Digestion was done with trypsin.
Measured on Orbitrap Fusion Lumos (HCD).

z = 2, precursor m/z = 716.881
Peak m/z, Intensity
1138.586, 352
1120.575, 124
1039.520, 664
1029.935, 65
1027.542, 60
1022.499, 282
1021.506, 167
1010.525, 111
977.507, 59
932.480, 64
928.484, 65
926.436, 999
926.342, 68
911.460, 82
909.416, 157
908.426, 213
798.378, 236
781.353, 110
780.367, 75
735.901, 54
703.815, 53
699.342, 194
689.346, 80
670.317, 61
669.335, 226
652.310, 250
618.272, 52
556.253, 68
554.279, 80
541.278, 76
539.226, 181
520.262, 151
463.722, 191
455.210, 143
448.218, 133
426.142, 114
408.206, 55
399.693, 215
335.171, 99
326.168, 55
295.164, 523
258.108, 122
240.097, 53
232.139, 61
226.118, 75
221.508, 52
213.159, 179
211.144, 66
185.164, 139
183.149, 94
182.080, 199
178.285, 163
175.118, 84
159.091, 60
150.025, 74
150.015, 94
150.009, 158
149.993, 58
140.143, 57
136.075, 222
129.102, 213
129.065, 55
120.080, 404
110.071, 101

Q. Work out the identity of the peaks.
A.
- y1, 182.08
- y2, 295.16
- b2, 226.12
- b5, 556.25
- b6, 669.34
- b7, 798.38
- b8, 926.44
- b9, 1039.52
- b10, 1138.59
- b4-NH3, 426.14
- b5-NH3, 539.23
- b6-NH3, 652.31
- b7-H2O, 780.37
- b7-NH3, 781.35
- b8-H2O, 908.43
- b8-NH3, 909.42
- b9-H2O, 1021.51
- b9-NH3, 1022.50
- b10-H2O, 1120.58
- internal LV-CO, 185.16
- internal LV, 213.16
- internal EQ-H2O, 240.10
- internal EQ, 258.11
- internal PGC(cam)LL, 541.28
- internal PGC(cam)LLE, 670.32
- immonium Y, 136.08

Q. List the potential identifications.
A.
* QPGC(cam)LLEQLVLY - 99%

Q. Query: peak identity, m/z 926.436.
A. The ion observed at m/z 926.436 is b8. It represents the first 8 residues (QPGCLLEQ), charge 1+.

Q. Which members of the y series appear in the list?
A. y1 and y2.

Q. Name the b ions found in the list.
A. b2, b5, b6, b7, b8, b9 and b10.